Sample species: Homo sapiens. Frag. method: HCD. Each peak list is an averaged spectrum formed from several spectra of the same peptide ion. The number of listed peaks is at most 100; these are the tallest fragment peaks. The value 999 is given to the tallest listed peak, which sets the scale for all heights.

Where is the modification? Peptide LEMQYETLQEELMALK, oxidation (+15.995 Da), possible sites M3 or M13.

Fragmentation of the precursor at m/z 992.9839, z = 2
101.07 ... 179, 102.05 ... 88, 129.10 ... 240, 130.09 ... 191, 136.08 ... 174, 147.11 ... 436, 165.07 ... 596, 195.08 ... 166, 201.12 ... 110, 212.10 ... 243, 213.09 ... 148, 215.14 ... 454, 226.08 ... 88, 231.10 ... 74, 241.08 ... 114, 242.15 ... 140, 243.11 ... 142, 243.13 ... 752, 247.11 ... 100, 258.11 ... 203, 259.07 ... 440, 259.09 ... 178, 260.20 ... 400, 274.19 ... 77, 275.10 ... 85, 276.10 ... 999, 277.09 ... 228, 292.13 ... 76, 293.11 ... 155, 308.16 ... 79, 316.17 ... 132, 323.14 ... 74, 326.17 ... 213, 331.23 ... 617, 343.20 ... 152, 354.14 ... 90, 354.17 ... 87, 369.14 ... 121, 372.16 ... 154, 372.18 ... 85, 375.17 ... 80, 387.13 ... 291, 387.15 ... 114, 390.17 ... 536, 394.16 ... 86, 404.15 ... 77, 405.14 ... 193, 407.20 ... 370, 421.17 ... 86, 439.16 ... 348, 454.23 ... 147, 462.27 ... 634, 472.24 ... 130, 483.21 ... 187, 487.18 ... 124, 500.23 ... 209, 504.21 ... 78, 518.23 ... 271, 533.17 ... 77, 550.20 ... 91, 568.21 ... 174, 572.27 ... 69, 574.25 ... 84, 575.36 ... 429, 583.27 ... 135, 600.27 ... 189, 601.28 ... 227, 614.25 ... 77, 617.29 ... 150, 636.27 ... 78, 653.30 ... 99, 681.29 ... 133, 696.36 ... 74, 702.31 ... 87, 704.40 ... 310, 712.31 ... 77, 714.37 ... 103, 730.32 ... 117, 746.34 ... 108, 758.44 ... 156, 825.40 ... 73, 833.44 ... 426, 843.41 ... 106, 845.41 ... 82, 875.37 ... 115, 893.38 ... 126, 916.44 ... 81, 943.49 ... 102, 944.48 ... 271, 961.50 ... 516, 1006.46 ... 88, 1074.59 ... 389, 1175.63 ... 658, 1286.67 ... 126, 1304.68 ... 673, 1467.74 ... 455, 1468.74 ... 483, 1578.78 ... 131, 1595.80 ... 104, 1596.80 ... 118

The modification is on M3: LEM[+15.9949]QYETLQEELMALK. Checked against y4 at 462.27, y10 at 1175.63 and y11 at 1304.68: M3 fits, no fit for M13.

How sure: very strong
Peak assignments:
101.07 → imm(Q)
102.05 → imm(E)
129.10 → y1-H2O
130.09 → y1-NH3
136.08 → imm(Y)
147.11 → y1
213.09 → internal ET-H2O
215.14 → a2
231.10 → internal ET
241.08 → internal EE-H2O
242.15 → internal LQ
243.13 → b2
258.11 → internal QE
259.07 → internal EM[+15.9949]-H2O
259.09 → internal EE
260.20 → y2
275.10 → internal YE-H2O
276.10 → internal M[+15.9949]Q
277.09 → internal EM[+15.9949]
292.13 → internal QY
293.11 → internal YE
316.17 → internal LMA
326.17 → b3-CH4SO
331.23 → y3
343.20 → internal TLQ
354.17 → internal EEL-H2O
369.14 → internal QEE-H2O
372.16 → b3-H2O
372.18 → internal EEL
387.13 → internal EM[+15.9949]Q-H2O
387.15 → internal QEE
390.17 → b3
394.16 → internal YET
405.14 → internal EM[+15.9949]Q
421.17 → internal QYE
439.16 → internal M[+15.9949]QY
454.23 → b4-CH4SO
462.27 → y4
472.24 → internal ETLQ
500.23 → internal LQEE
518.23 → b4
568.21 → internal EM[+15.9949]QY
575.36 → y5
617.29 → b5-CH4SO
653.30 → a5
681.29 → b5
704.40 → y6
746.34 → b6-CH4SO
833.44 → y7
943.49 → y8-H2O
944.48 → y8-NH3
961.50 → y8
1006.46 → b8-H2O
1074.59 → y9
1175.63 → y10
1286.67 → y11-H2O
1304.68 → y11
1467.74 → y12
1468.74 → y12 M+1
1578.78 → y13-NH3
1595.80 → y13
1596.80 → y13 M+1